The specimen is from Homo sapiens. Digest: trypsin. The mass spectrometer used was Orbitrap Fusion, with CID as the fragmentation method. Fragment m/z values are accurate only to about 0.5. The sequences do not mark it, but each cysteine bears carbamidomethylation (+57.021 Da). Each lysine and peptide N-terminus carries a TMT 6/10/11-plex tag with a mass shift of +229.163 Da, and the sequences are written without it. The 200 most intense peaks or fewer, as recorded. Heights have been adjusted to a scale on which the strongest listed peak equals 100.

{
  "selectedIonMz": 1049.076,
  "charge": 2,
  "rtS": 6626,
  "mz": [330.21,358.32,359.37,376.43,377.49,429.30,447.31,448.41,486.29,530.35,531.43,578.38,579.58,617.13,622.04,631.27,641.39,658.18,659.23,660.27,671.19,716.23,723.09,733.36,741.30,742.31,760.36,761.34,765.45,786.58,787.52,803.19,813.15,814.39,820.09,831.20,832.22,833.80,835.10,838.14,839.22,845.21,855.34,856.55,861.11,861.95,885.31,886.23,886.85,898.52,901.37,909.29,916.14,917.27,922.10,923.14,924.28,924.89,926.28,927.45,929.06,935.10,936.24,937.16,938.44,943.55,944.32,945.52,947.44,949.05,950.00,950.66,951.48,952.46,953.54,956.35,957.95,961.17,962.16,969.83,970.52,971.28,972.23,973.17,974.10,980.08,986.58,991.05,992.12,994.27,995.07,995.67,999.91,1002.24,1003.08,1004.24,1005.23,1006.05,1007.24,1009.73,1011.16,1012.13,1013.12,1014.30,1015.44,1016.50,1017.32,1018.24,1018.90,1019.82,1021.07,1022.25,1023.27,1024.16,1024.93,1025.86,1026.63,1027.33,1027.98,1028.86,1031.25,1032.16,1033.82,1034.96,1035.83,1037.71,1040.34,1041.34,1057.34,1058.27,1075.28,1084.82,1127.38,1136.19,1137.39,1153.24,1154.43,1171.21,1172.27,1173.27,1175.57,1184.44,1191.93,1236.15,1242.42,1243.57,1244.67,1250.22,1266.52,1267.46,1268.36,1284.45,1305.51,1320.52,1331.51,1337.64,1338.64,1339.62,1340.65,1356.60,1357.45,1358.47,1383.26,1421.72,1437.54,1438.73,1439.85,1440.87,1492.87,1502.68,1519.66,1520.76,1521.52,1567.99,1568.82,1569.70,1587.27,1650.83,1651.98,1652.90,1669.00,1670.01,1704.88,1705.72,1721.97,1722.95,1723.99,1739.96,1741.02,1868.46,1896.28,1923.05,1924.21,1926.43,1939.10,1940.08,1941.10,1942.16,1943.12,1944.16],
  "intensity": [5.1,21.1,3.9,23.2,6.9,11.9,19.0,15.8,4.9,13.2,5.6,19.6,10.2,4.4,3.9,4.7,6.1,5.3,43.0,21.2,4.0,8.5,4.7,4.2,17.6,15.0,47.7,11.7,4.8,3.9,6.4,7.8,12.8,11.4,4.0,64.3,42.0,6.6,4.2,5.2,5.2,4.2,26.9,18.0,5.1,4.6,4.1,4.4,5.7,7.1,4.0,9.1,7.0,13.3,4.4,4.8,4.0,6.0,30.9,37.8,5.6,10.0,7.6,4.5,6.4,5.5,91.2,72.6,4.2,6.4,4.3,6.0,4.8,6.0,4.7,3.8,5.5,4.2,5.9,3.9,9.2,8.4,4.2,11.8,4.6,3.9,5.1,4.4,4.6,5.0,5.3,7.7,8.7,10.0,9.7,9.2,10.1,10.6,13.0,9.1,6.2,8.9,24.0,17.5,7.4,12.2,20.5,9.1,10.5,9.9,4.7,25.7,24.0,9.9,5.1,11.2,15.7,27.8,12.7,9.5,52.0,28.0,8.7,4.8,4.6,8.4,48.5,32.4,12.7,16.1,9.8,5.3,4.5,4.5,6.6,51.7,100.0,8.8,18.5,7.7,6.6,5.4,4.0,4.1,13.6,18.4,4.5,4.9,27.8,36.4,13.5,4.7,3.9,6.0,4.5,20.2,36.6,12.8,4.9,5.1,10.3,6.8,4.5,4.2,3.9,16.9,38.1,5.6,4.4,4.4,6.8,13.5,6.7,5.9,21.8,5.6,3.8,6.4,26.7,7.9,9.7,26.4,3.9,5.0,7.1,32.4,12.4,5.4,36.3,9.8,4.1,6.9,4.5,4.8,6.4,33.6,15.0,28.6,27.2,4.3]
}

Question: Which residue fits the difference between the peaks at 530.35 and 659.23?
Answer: Subtraction gives 128.88, which matches the residue mass of glutamate (E) (129.04).

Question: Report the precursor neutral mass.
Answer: Using (m/z − 1.00728) × 2, the mass is 2096.137 Da.

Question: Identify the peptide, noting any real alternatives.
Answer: QATETAILNANYMAK, 0.99

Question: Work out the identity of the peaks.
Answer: 429.30 [b2 or y2-H2O], 447.31 [y2], 530.35 [b3], 531.43 [b3 M+1], 578.38 [y3], 631.27 [a4], 659.23 [b4], 660.27 [b4 M+1], 741.30 [y4], 760.36 [b5], 761.34 [b5 M+1], 803.19 [a6], 813.15 [b6-H2O], 831.20 [b6], 832.22 [b6 M+1], 855.34 [y5], 909.29 [y6-NH3], 926.28 [y6], 944.32 [b7], 1040.34 [y7], 1041.34 [y7 M+1], 1057.34 [b8], 1153.24 [y8], 1154.43 [b9-NH3], 1242.42 [b10], 1266.52 [y9], 1320.52 [y10-NH3], 1337.64 [y10], 1338.64 [b11-H2O], 1339.62 [b11-H2O M+1], 1356.60 [b11], 1438.73 [y11], 1502.68 [b12-NH3], 1519.66 [b12]